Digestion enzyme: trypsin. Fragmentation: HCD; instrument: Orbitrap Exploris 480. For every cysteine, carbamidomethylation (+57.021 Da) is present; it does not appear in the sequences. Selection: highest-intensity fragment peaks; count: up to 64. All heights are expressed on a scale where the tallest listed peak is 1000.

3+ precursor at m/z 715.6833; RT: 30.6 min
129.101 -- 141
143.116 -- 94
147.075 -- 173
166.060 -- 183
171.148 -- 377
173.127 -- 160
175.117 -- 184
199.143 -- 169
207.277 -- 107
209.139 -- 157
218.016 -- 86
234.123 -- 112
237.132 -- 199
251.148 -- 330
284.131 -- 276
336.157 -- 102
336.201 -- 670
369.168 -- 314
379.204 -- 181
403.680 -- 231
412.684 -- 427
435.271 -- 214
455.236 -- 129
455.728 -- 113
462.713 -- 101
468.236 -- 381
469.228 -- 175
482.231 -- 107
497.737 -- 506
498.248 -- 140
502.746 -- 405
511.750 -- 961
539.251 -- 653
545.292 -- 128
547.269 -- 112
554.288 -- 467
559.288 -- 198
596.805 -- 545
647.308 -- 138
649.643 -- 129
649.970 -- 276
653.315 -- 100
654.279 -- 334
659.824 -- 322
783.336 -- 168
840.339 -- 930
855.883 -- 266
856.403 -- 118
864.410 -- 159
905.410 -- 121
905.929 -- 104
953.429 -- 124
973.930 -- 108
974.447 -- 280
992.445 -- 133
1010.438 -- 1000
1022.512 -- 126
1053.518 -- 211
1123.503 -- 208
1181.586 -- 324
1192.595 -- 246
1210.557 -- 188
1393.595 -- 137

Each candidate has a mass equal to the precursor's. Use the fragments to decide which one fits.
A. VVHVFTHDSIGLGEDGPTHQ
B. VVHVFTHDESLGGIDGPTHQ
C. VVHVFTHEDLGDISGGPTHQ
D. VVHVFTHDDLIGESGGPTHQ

It is A, VVHVFTHDSIGLGEDGPTHQ. Counting the matched b and y ions gives 19 for A, 12 for B, 9 for C and 11 for D.

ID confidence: 0.99
Fragment ions: 147.075 (y1), 284.131 (y2), 482.231 (y4), 539.251 (y5), 654.279 (y6), 840.339 (y8), 953.429 (y9), 1010.438 (y10), 1210.557 (y12), 855.883 (y16^2), 905.410 (y17^2), 973.930 (y18^2), 199.143 (b2), 336.201 (b3), 435.271 (b4), 468.236 (b8^2), 1022.512 (b9), 511.750 (b9^2), 1192.595 (b11), 596.805 (b11^2), 992.445 (y10-H2O), 502.746 (b9-H2O^2), 559.288 (b10-H2O^2), 171.148 (a2), 209.139 (int(VH-CO)), 237.132 (int(VH))